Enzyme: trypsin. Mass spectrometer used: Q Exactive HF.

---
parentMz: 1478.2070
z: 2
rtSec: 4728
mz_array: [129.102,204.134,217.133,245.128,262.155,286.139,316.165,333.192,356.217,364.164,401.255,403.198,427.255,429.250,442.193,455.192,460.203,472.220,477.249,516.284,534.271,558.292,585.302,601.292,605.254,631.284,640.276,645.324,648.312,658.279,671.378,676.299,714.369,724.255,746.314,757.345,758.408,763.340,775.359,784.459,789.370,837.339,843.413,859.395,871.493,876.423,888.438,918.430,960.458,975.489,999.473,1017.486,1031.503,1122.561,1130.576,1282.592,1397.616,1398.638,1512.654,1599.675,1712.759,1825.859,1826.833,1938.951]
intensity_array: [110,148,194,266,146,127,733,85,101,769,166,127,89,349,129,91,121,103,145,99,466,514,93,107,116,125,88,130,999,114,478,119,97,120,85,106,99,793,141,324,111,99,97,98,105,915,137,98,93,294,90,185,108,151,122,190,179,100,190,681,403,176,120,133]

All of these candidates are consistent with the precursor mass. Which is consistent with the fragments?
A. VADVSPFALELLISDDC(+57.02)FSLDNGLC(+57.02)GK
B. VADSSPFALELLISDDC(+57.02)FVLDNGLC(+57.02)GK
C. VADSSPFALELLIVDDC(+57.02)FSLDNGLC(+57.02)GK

Candidate B: VADSSPFALELLISDDC(+57.02)FVLDNGLC(+57.02)GK. b and y ions matched to peaks: 8 for A, 21 for B and 17 for C.

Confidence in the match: confident, 99%
Fragment annotation: {"y2": 204.13, "y3": 364.16, "y4": 477.25, "y5": 534.27, "y6": 648.31, "y7": 763.34, "y8": 876.42, "y9": 975.49, "y10": 1122.56, "y11": 1282.59, "y12": 1397.62, "y13": 1512.65, "y14": 1599.68, "y15": 1712.76, "y16": 1825.86, "b3": 286.14, "b5": 460.20, "b8": 775.36, "b9": 888.44, "b10": 1017.49, "b11": 1130.58, "y1-H2O": 129.10, "y6-NH3": 631.28, "y7-NH3": 746.31, "y8-NH3": 859.40, "b5-H2O": 442.19, "b8-H2O": 757.35, "b10-H2O": 999.47, "int. PF-CO": 217.13, "int. PF": 245.13, "int. PFA": 316.17, "int. LEL": 356.22, "int. SPFA": 403.20, "int. ALEL": 427.26, "int. PFAL": 429.25, "int. PFALE": 558.29, "int. PFALEL": 671.38}